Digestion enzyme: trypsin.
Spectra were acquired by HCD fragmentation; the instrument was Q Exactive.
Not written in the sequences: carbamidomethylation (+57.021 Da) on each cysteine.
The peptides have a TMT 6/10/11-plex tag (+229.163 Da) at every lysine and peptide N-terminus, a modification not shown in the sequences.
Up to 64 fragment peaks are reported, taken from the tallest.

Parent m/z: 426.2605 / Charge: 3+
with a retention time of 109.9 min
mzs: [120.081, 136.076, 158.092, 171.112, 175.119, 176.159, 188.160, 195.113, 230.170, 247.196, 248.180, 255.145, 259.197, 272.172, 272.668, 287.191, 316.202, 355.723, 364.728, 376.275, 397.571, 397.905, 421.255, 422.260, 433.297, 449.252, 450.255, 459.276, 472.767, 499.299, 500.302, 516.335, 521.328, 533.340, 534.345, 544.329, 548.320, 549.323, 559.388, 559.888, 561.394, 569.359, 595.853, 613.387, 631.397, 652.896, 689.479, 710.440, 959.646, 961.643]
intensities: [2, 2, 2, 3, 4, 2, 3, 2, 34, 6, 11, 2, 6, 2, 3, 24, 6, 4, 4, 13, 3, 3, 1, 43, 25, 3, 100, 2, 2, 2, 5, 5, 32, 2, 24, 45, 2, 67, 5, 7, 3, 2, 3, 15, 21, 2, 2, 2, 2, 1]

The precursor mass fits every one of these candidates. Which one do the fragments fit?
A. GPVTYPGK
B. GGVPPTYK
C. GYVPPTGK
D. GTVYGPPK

C; GYVPPTGK.

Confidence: 0.99
Annotation: {"y1": 376.275, "y2": 433.297, "y3": 534.345, "y4": 631.397, "y4++": 316.202, "y5++": 364.728, "b1": 287.191, "b2": 450.255, "b3": 549.323, "y3-H2O": 516.335, "y4-H2O": 613.387, "y5-H2O": 710.440, "y5-H2O++": 355.723, "a1": 259.197, "a2": 422.260, "a3": 521.328, "int. PP": 195.113, "Imm-Y": 136.076, "whole tag": 230.170}